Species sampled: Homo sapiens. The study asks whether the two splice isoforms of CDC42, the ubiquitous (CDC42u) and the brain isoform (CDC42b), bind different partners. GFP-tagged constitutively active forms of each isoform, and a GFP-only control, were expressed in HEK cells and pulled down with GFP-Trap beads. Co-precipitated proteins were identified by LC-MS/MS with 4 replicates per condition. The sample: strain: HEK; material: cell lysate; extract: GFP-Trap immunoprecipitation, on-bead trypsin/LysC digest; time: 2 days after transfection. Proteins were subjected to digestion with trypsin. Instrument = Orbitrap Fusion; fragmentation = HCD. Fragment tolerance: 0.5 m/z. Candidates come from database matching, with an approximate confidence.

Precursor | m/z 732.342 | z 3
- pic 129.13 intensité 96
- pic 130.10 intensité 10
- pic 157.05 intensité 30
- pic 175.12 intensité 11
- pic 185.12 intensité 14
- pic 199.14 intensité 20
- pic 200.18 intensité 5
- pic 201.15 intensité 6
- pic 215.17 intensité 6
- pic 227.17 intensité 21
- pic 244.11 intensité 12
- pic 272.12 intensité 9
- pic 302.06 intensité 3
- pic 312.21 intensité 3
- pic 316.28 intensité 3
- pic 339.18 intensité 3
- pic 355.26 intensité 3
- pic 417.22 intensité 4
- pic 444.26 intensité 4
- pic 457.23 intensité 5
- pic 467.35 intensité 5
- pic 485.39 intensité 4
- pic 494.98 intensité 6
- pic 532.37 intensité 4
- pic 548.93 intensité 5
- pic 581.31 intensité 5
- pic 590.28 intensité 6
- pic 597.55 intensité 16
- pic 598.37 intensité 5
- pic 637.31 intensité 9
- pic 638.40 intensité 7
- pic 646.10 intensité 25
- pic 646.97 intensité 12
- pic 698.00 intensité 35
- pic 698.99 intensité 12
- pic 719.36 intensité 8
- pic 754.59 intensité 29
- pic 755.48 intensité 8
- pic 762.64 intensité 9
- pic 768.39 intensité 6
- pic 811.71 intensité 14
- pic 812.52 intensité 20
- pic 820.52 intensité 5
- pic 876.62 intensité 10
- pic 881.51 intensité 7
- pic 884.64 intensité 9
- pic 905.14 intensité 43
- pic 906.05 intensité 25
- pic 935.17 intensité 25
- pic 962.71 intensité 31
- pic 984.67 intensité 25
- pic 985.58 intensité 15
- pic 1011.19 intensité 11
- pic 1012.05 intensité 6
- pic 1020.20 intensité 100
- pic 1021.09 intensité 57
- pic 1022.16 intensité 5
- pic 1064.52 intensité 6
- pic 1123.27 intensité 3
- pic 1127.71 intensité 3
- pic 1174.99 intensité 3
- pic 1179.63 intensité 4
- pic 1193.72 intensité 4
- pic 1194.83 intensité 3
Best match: GVDDGEDIPREMLMGIYER
Posterior probability: 99%
Could also be: none close
Calculated mass: 2194.0035 Da | Bonds covered: 12 of 18 | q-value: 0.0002 | Taxon: Homo sapiens
Ions assigned:
m/z 1020.20: y17^2+
m/z 129.13: a2
m/z 905.14: y15^2+
m/z 698.00: y11^2+
m/z 962.71: y16^2+
m/z 157.05: b2
m/z 754.59: y12^2+
m/z 811.71: y13^2+
m/z 244.11: a3
m/z 1011.19: b18^2+ or y17-H2O^2+
m/z 175.12: y1
m/z 876.62: y14^2+
m/z 637.31: y5
m/z 272.12: b3
m/z 881.51: y7
m/z 768.39: y6
m/z 467.35: y3
m/z 444.26: b5